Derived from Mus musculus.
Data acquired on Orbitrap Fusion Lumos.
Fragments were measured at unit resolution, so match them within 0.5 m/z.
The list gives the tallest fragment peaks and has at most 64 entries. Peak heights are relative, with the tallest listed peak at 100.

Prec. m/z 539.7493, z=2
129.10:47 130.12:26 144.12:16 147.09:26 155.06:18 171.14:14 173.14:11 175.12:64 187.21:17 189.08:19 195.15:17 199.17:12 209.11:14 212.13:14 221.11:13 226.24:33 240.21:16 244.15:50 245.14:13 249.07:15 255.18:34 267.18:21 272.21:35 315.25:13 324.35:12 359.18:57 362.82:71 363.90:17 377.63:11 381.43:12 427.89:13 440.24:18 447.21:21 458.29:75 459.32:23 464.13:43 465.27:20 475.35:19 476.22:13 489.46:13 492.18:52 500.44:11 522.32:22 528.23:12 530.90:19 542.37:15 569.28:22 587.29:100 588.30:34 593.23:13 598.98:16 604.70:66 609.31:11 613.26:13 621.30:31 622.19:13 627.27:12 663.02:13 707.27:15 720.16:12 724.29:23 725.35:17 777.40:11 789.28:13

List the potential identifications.
[Gln->pyro-Glu]-QNEHEVSPR (prob. 99%)

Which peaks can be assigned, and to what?
- y1+, 175.12
- y2+, 272.21
- y3+, 359.18
- y4+, 458.29
- y5+, 587.29
- y6+, 724.29
- y6++, 362.82
- b4+, 492.18
- b5+, 621.30
- y2-NH3+, 255.18
- y4-H2O+, 440.24
- y5-H2O+, 569.28
- b2-NH3+, 209.11
- b7-H2O+, 789.28
- parent-H2O++, 530.90
- y4+ isotope, 459.32
- y5+ isotope, 588.30
- b5+ isotope, 622.19

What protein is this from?
Palmdelphin (Palmd, Q9JHU2), residues 358 to 366.